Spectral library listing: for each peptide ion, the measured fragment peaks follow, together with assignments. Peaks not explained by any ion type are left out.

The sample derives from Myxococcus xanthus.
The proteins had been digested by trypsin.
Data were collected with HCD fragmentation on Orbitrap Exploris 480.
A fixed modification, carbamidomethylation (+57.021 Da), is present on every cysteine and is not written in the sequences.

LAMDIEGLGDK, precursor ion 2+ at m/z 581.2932
> 262.141	5 = y_2
> 300.155	10 = int IEG
> 318.112	6 = int AMD
> 319.161	22 = y_3
> 413.240	5 = int IEGL
> 431.193	12 = b_4
> 432.245	6 = y_4
> 489.268	33 = y_5
> 600.300	7 = y_6-H2O
> 618.309	39 = y_6
> 731.392	41 = y_7
> 846.418	73 = y_8
> 977.459	100 = y_9
> 1048.496	51 = y_10
Est. probability: 99%

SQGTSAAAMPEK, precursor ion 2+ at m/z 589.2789
> 255.109	2 = b_3-H2O
> 256.092	4 = b_3-NH3
> 258.145	3 = y_2-H2O
> 273.119	14 = b_3
> 276.156	3 = y_2
> 301.150	3 = int SAAA
> 355.197	5 = y_3-H2O
> 357.139	3 = b_4-NH3
> 373.208	80 = y_3
> 472.727	3 = y_10-H2O++
> 504.248	18 = y_4
> 536.761	8 = y_11-H2O++
> 575.286	14 = y_5
> 585.263	2 = b_7-H2O
> 646.323	22 = y_6
> 656.298	2 = b_8-H2O
> 674.309	2 = b_8
> 717.360	19 = y_7
> 804.391	33 = y_8
> 905.439	14 = y_9
> 944.451	11 = y_10-H2O
> 962.461	100 = y_10
> 1073.493	6 = y_11-NH3
Est. probability: 99%

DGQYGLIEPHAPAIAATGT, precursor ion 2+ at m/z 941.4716
> 260.124	78 = y_3-H2O
> 278.135	21 = y_3
> 283.104	19 = b_3-H2O
> 301.115	100 = b_3
> 331.161	27 = y_4-H2O
> 334.178	9 = int YGL
> 349.173	10 = y_4
> 402.199	21 = y_5-H2O
> 420.210	9 = y_5
> 464.178	24 = b_4
> 474.246	11 = int PHAPA
> 503.187	10 = b_5-H2O
> 504.172	16 = b_5-NH3
> 521.200	32 = b_5
> 587.330	18 = int PHAPAI
> 606.289	14 = a_6
> 616.271	14 = b_6-H2O
> 617.255	30 = b_6-NH3
> 634.283	61 = b_6
> 701.384	30 = y_8
> 730.343	11 = b_7-NH3
> 747.368	29 = b_7
> 767.390	13 = b_15++
> 767.888	14 = b_15++ 13C
> 772.421	9 = y_9
> 802.905	9 = b_16++
> 876.410	20 = b_8
> 909.480	19 = y_10
> 988.523	18 = y_11-H2O
> 1006.532	70 = y_11
> 1110.517	8 = b_10
> 1117.565	24 = y_12-H2O
> 1135.576	42 = y_12
> 1181.560	28 = b_11
> 1230.640	9 = y_13-H2O
> 1248.662	46 = y_13
> 1349.652	19 = b_13
> 1361.749	14 = y_14
> 1418.767	42 = y_15
> 1462.737	33 = b_14
> 1533.771	31 = b_15
> 1581.830	17 = y_16
> 1604.811	38 = b_16
Est. probability: 99%

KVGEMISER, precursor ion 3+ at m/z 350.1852
> 268.167	4 = b_3-NH3
> 286.140	6 = int VGE
> 304.162	9 = y_2
> 321.172	16 = b_6-NH3++
> 374.168	3 = y_3-NH3
> 391.194	100 = y_3
> 396.223	3 = b_4-H2O
> 452.219	10 = y_8-NH3++
> 504.277	25 = y_4
> 517.279	11 = a_5
> 527.268	4 = b_5-H2O
> 545.275	23 = b_5
Est. probability: 90%